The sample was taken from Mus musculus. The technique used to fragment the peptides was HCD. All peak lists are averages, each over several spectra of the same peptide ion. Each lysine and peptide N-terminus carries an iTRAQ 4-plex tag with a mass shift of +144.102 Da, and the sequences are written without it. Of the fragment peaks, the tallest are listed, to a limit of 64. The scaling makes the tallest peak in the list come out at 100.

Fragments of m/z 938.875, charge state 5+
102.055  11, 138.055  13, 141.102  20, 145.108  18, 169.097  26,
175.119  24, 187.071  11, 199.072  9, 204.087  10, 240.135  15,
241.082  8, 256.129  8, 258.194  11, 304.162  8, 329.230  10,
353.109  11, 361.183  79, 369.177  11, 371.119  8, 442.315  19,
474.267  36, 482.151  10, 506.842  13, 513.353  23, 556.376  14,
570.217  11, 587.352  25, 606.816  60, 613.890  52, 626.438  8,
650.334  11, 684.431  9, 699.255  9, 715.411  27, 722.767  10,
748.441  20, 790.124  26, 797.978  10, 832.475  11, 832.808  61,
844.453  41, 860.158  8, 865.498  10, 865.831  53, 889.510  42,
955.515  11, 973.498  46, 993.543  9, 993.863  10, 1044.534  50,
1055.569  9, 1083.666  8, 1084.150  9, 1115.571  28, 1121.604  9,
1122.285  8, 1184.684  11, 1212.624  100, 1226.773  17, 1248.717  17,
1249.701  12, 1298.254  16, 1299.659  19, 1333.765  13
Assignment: IALALNKVDGPDVALKDSDQVAQS[Phospho]DGEESPAAEEQLLGER
Posterior probability: 0.75
Alternatives: IALALNKVDGPDVALKDSDQVAQSDGEES[Phospho]PAAEEQLLGER (0.20)
From protein: Protein transport protein Sec31A (Sec31a, Q3UPL0) | Protein positions: 503-542 | Organism: Mus musculus
Annotation for the first candidate: 1212.62 is y(11); 361.18 is y(3); 832.81 is b(20)+++; 606.82 is y(11)++; 865.83 is b(21)+++; 613.89 is b(9)++; 1044.53 is y(9); 973.50 is y(8); 889.51 is b(22)+++; 844.45 is y(7); 474.27 is y(4); 1115.57 is y(10); 715.41 is y(6); 169.10 is int(PA); 790.12 is b(19)+++; 587.35 is y(5); 175.12 is y(1); 513.35 is b(4); 748.44 is b(12)++; 141.10 is int(PA-CO); 1299.66 is y(12); 442.32 is b(3); 145.11 is intact tag; 1226.77 is b(9); 1248.72 is b(20)++; 240.14 is int(PAA); 556.38 is b(8)++; 1333.77 is b(22)++; 506.84 is b(7)++; 102.06 is imm E; 650.33 is y(12)++; 258.19 is b(1); 369.18 is int(VDGP); 187.07 is int(GE); 1184.68 is b(19)++; 722.77 is b(17)+++; 329.23 is b(2); 797.98 is b(13)++; 684.43 is b(16)+++; 256.13 is int(SPA); 626.44 is b(5); 304.16 is y(2)